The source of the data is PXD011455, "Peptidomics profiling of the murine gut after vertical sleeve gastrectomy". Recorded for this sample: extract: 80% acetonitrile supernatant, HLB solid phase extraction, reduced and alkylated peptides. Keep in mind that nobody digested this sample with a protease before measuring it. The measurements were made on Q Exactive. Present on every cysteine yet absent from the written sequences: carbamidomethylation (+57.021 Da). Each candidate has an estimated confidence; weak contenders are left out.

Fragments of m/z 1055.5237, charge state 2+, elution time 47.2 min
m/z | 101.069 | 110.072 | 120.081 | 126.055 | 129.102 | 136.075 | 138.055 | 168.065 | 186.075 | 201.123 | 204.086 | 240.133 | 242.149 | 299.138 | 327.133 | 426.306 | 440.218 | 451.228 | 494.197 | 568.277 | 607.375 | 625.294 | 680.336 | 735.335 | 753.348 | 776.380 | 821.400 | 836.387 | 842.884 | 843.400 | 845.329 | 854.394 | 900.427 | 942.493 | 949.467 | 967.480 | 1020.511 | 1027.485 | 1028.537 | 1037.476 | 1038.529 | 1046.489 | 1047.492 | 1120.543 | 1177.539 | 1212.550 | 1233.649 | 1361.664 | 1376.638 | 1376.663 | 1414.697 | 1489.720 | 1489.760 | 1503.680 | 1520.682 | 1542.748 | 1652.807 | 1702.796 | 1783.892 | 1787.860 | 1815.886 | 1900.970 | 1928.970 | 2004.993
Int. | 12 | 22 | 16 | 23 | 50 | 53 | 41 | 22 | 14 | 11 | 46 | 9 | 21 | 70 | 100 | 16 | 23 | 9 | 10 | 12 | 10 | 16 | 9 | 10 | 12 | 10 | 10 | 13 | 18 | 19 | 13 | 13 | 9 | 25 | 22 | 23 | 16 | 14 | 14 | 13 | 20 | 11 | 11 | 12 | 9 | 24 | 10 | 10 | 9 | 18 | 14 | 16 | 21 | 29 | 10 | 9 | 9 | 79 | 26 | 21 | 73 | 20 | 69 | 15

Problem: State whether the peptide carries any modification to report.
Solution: No modifications to list.

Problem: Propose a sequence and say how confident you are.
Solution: YYIQQDTKGDYQKALLY
Reliability: 99%

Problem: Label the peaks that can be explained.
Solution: 101.07 immonium Q | 136.08 immonium Y | 242.15 internal IQ | 299.14 a2 | 327.13 b2 | 426.31 internal KALL | 440.22 b3 | 568.28 b4 | 607.38 y5 | 843.40 b14-NH3^2 | 1212.55 b10 | 1414.70 y12 | 1503.68 b12 | 1652.81 y14-H2O | 1702.80 b14 | 1783.89 y15 | 1815.89 b15 | 1900.97 a16 | 1928.97 b16

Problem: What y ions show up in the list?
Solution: y5, y12 and y15.

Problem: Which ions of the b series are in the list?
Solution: b2, b3, b4, b10, b12, b14, b15 and b16.

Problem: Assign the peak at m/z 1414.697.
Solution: The peak at m/z 1414.697 comes from y12, that is, the last 12 residues (DTKGDYQKALLY), charge 1+.

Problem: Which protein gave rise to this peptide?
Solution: Annexin A2 (Anxa2, P07356), residues 317 to 333.